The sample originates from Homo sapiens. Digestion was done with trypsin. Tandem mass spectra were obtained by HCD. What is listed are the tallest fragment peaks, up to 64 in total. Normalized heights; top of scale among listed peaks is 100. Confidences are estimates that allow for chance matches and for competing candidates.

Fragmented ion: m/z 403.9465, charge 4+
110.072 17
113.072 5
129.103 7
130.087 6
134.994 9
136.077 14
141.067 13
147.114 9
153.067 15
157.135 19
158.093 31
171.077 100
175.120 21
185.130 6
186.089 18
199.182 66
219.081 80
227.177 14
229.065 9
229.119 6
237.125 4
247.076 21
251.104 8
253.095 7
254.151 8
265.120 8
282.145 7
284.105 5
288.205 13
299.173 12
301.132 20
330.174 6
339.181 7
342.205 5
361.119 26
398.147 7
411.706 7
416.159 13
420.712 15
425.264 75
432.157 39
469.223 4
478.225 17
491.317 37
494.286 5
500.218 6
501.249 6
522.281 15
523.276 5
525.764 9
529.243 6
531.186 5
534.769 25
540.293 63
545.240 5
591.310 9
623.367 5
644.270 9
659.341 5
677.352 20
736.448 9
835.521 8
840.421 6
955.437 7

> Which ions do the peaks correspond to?
175.120 = y1 +R | 288.205 = y2 +I | 425.264 = y3 +H | 540.293 = y4 +N[+0.9840] | 677.352 = y5 +H | 339.181 = y5++ | 840.421 = y6 +Y | 420.712 = y6++ | 955.437 = y7 +D | 478.225 = y7++ | 534.769 = y8++ +L | 591.310 = y9++ +L | 247.076 = b2 +DM | 361.119 = b3 +N | 432.157 = b4 +A | 545.240 = b5 +L | 158.093 = y1-NH3 | 522.281 = y4-H2O | 469.223 = y7-H2O++ | 525.764 = y8-H2O++ | 229.065 = b2-H2O | 219.081 = a2 | 157.135 = AL-CO internal | 185.130 = AL internal | 186.089 = NA internal | 199.182 = LL-CO internal | 227.177 = LL internal | 229.119 = LD internal | 253.095 = HN[+0.9840] internal | 299.173 = NAL internal | 301.132 = YH internal | 342.205 = LLD internal | 416.159 = DYH internal | 529.243 = LDYH internal | 531.186 = DYHN[+0.9840] internal | 110.072 = immonium H | 136.077 = immonium Y

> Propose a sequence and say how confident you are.
1) DMNALLDYHN[+0.9840]HIR (high, 99%)